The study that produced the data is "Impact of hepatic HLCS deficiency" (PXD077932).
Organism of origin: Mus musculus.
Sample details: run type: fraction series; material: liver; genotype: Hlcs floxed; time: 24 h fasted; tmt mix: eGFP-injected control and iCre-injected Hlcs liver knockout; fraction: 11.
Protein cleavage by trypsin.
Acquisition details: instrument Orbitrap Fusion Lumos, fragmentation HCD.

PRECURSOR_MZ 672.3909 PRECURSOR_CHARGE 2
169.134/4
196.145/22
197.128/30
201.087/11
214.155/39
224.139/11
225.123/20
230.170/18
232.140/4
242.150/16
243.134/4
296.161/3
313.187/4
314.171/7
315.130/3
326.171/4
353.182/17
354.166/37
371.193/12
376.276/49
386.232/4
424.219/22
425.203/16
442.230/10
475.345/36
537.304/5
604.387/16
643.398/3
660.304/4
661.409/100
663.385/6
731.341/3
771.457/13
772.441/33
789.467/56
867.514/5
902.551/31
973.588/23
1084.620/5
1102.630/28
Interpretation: QIEALQGEVK(tmt) 0.99
Mods: a TMT 6/10/11-plex tag on K10; Molecular formula: C56[13C]4H103N14[15N]O19; Calculated monoisotopic mass: 1342.7659 Da; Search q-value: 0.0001; Organism: Mus musculus; Residues the ladder does not order: Q1-I2
Ion assignments: 376.276 y1, 475.345 y2, 604.387 y3, 661.409 y4, 789.467 y5, 902.551 y6, 973.588 y7, 1102.630 y8, 242.150 b2, 371.193 b3, 442.230 b4, 643.398 y4-H2O, 771.457 y5-H2O, 772.441 y5-NH3, 386.232 y5-H2O++, 1084.620 y8-H2O, 224.139 b2-H2O, 225.123 b2-NH3, 353.182 b3-H2O, 354.166 b3-NH3, 424.219 b4-H2O, 425.203 b4-NH3, 537.304 b5-H2O, 214.155 a2, 663.385 precursor-H2O++, 201.087 int EA, 243.134 int IE, 296.161 int IEA-H2O, 313.187 int ALQ, 314.171 int IEA, 315.130 int QGE, 230.170 tag ion